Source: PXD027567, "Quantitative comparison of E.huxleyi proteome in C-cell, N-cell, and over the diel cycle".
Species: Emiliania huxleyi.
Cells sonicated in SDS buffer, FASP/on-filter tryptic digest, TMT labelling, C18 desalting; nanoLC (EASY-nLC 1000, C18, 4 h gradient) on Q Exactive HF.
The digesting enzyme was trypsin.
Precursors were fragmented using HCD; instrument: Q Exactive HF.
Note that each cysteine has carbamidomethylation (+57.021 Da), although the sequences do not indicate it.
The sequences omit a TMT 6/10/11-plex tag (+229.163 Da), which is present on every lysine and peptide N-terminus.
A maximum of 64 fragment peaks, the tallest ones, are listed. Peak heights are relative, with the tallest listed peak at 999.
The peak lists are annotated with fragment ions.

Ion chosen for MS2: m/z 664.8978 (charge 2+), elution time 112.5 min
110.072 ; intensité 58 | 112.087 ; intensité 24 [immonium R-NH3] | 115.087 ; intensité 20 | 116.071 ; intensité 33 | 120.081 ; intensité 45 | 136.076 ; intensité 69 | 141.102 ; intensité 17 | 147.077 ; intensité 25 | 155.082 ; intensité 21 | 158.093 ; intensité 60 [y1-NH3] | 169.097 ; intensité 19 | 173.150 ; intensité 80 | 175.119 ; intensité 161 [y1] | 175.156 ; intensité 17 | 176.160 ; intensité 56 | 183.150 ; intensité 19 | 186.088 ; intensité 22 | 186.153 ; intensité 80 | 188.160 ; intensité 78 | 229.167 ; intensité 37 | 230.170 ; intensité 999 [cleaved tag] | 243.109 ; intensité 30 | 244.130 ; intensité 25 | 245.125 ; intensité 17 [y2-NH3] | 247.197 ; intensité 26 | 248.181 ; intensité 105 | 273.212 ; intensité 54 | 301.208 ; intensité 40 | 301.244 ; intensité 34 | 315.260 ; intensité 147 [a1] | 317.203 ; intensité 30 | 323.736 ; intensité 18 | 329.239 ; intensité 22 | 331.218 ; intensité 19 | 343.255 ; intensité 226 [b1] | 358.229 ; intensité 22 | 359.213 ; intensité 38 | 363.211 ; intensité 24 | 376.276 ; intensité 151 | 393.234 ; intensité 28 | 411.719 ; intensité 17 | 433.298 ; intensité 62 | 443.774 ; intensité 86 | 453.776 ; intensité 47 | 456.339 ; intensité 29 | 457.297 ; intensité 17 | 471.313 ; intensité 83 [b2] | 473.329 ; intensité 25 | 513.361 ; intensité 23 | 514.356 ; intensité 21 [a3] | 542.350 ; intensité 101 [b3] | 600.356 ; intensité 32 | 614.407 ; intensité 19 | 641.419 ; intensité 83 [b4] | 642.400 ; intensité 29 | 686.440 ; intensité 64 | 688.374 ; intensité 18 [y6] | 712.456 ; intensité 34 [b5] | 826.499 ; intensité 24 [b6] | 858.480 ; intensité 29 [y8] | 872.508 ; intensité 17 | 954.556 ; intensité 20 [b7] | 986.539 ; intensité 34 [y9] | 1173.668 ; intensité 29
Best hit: LQAVANQLSR (confidence 0.99)
Modifications: only the fixed ones
Elemental formula: C54[13C]4H102N17[15N]O17
Theoretical neutral mass: 1327.7775 Da
Error: +2.7 ppm
Explained intensity: 53%
Backbone bonds with an ion: 8 of 9
Taxon: Emiliania huxleyi
Stretches of unproven order: L8-S9